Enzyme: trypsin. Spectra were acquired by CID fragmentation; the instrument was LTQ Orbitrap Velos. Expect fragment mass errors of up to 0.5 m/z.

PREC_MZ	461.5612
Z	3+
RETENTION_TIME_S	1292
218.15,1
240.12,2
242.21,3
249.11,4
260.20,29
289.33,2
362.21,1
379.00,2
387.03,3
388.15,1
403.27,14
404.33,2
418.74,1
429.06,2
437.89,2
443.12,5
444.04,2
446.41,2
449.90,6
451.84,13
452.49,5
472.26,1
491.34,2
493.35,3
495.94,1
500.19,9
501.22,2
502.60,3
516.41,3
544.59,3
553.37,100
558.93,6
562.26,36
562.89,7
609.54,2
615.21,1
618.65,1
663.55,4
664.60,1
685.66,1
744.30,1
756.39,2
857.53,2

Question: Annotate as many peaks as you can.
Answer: y2-H2O = 242.21, b2-H2O = 249.11, y2 = 260.20, y7²⁺ = 437.89, y8-H2O²⁺ = 493.35, b9-H2O²⁺ = 553.37, y9²⁺ = 558.93, b9²⁺ = 562.26

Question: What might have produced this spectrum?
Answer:
  EHLEQHYADLK (confident)

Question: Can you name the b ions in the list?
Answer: b9.

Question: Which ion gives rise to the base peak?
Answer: m/z 553.37 is labelled b9-H2O²⁺, which refers to the first 9 residues (EHLEQHYAD), charge 2+ after loss of water.

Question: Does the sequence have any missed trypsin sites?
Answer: Zero missed sites.